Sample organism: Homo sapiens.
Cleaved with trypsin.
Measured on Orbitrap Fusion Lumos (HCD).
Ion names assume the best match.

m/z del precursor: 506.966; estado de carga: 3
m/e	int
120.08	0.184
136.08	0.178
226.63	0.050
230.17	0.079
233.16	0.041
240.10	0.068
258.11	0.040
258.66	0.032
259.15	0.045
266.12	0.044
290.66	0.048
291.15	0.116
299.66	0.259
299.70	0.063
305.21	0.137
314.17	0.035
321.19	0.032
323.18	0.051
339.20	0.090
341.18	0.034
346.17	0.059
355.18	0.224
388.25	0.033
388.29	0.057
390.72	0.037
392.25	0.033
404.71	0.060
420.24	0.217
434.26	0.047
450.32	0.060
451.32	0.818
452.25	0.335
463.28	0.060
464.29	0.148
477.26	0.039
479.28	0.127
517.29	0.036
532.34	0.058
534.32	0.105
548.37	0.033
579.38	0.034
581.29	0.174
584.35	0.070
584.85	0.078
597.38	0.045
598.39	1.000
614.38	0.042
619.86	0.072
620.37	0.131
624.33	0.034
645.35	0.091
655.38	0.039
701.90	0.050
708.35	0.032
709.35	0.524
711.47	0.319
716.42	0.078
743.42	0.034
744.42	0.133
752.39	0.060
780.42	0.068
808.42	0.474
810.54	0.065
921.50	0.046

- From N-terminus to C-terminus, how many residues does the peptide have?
  7 residues long.

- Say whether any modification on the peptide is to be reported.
  Yes (a TMTpro tag on the N-terminus, oxidation on M1 and a TMTpro tag on K7).

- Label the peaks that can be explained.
  451.32: y1 +K[TMTpro], 598.39: y2 +F, 299.70: y2++, 711.47: y3 +I, 810.54: y4 +V, 534.32: y6++ +EQ, 452.25: b1 +[TMTpro]-M[Oxidation], 581.29: b2 +E, 709.35: b3 +Q, 808.42: b4 +V, 921.50: b5 +I, 517.29: b2-CH4SO, 645.35: b3-CH4SO, 744.42: b4-CH4SO, 780.42: a4, 240.10: int(EQ-H2O), 258.11: int(EQ), 120.08: Imm-F, 305.21: cleaved tag

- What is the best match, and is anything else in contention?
  [TMTpro]-M[Oxidation]EQVIFK[TMTpro]
Confidence: firm, 99%

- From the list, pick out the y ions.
  y1, y2, y3, y4 and y6.

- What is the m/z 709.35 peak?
  That's b3 at m/z 709.35, in other words the first 3 residues (MEQ), charge 1+.

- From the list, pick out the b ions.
  b1, b2, b3, b4 and b5.